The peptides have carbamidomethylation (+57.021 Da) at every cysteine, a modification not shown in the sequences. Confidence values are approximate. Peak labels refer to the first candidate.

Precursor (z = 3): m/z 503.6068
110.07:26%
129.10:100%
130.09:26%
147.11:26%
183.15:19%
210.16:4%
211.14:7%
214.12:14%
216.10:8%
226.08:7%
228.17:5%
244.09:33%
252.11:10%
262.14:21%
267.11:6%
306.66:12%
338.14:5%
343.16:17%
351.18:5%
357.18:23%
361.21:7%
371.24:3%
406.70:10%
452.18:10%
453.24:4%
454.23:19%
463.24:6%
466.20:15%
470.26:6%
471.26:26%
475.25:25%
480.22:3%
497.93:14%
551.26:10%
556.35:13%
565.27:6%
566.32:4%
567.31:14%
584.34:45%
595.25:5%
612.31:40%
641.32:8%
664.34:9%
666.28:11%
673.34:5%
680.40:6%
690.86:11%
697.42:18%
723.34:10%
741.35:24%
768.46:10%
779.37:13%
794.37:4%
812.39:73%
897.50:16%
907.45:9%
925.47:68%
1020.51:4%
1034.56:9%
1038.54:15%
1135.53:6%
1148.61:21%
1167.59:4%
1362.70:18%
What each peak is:
- 147.11: y1+
- 262.14: y2+
- 361.21: y3+
- 475.25: y4+
- 612.31: y5+
- 306.66: y5++
- 741.35: y6+
- 812.39: y7+
- 406.70: y7++
- 925.47: y8+
- 463.24: y8++
- 1167.59: y10+
- 641.32: y11++
- 690.86: y12++
- 228.17: b2+
- 471.26: b4+
- 584.34: b5+
- 697.42: b6+
- 768.46: b7+
- 897.50: b8+
- 1034.56: b9+
- 1148.61: b10+
- 1362.70: b12+
- 129.10: y1-H2O+
- 130.09: y1-NH3+
- 723.34: y6-H2O+
- 794.37: y7-H2O+
- 907.45: y8-H2O+
- 210.16: b2-H2O+
- 211.14: b2-NH3+
- 453.24: b4-H2O+
- 454.23: b4-NH3+
- 566.32: b5-H2O+
- 567.31: b5-NH3+
- 680.40: b6-NH3+
- 673.34: b12-NH3++
- 556.35: a5+
- 497.93: prec-NH3+++
- 214.12: internal-VN
- 216.10: internal-NE-CO
- 226.08: internal-NE-H2O
- 244.09: internal-NE
- 252.11: internal-HN
- 267.11: internal-EH
- 338.14: internal-AEH
- 343.16: internal-VNE
- 351.18: internal-HNV
- 357.18: internal-NEI
- 466.20: internal-HNVD
- 470.26: internal-NEIL
- 480.22: internal-EHNV
- 110.07: immonium H
Proposed peptide: KVNEILAEHNVDK [99%]
Modifications: none | Precursor mass error: -0.6 ppm | Backbone bonds with an ion: 12 of 12 | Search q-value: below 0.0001 | Source protein: 2-oxoglutarate reductase (SMACR_04507, A0A8S8ZX46) | Protein's organism: Sordaria macrospora | Precursor neutral mass: 1507.799 Da | Order not shown by the fragments: none

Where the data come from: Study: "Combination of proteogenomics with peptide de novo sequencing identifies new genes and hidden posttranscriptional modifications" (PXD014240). This sample is of Sordaria macrospora origin. The sample: strain: R19027 (wild type); genotype: wild type; genome: PRJNA391581; material: mycelium; time: 7 days; medium: BMM liquid medium; method: trypsin digestion, pH 8. Protease used: trypsin.